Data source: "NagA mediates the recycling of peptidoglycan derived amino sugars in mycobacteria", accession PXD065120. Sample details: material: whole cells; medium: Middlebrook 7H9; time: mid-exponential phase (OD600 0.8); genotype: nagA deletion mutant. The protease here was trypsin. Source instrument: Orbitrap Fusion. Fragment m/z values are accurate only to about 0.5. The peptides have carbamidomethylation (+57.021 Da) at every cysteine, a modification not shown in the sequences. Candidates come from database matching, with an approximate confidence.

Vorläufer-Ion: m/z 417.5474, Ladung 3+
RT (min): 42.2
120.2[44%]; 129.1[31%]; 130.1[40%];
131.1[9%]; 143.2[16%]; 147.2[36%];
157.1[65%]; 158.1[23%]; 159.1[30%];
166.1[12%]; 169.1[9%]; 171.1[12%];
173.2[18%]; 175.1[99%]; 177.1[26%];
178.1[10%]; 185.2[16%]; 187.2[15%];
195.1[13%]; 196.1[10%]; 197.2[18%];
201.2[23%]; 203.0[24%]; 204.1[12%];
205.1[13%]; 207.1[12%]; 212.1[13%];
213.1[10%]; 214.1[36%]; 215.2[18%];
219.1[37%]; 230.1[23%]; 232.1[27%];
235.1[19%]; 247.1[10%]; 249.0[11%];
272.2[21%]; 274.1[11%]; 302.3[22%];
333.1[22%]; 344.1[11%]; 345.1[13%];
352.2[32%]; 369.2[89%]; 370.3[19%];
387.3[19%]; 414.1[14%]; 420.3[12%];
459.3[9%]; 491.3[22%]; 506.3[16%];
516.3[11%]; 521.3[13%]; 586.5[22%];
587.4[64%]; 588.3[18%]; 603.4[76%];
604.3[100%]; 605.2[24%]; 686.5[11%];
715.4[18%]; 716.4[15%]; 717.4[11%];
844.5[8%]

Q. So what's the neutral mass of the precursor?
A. 1249.620 Da. Working: subtract the proton mass 1.00728 from the m/z, then multiply by 3.

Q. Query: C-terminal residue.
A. That is arginine (R).

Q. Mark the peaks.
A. 175.1 (y1+), 272.2 (y2+), 369.2 (y3+), 506.3 (y4+), 603.4 (y5+), 302.3 (y5++), 844.5 (y7+), 203.0 (b2+), 157.1 (y1-H2O+), 232.1 (a3+), 185.2 (y3++ or b2-H2O+), 120.2 (immonium F), 370.3 (y3+ 13C)

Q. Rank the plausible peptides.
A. {"SDGFQLPHPPR": 0.99}

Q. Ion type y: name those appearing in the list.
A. y1, y2, y3, y4, y5 and y7.